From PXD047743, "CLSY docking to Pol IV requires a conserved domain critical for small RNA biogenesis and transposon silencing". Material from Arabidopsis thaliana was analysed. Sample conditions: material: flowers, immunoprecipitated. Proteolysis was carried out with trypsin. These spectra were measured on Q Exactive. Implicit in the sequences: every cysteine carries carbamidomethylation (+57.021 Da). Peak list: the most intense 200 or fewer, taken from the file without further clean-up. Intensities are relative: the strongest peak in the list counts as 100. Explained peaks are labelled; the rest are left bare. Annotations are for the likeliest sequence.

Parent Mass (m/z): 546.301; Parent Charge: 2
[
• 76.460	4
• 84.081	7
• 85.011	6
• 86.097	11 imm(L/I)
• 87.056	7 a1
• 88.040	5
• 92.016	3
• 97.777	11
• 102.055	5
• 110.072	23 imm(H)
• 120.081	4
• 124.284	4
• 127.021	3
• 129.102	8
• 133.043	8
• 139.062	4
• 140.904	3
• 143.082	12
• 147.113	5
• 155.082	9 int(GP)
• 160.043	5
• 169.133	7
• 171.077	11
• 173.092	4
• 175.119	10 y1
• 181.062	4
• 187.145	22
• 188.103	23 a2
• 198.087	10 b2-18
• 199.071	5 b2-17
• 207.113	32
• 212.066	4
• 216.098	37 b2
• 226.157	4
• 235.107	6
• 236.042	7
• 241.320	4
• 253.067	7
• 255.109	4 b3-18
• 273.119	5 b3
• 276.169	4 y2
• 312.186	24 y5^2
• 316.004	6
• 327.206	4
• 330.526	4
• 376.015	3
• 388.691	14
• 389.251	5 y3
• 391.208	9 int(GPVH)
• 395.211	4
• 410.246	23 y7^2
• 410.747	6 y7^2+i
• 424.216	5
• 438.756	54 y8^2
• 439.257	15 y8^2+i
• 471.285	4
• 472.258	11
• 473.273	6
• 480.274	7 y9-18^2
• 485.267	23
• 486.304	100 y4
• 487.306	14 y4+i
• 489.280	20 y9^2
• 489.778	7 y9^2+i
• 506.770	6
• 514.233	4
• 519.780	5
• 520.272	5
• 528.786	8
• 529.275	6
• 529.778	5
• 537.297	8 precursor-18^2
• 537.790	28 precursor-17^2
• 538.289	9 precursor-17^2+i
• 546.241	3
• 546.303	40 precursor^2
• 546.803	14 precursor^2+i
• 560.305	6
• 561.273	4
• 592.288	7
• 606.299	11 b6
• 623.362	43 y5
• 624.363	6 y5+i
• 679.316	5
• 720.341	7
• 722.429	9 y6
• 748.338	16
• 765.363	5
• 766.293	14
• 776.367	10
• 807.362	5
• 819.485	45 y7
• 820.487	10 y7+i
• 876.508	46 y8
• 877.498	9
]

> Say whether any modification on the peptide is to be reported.
No, none.

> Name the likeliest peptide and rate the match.
* NTGPVHPLTR - 0.99

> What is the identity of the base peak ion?
At m/z 486.304 the ion is y4, which denotes the last 4 residues (PLTR), charge 1+.

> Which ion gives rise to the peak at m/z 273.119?
m/z 273.119 is identified as b3, representing the first 3 residues (NTG), charge 1+.

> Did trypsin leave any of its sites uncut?
No, none.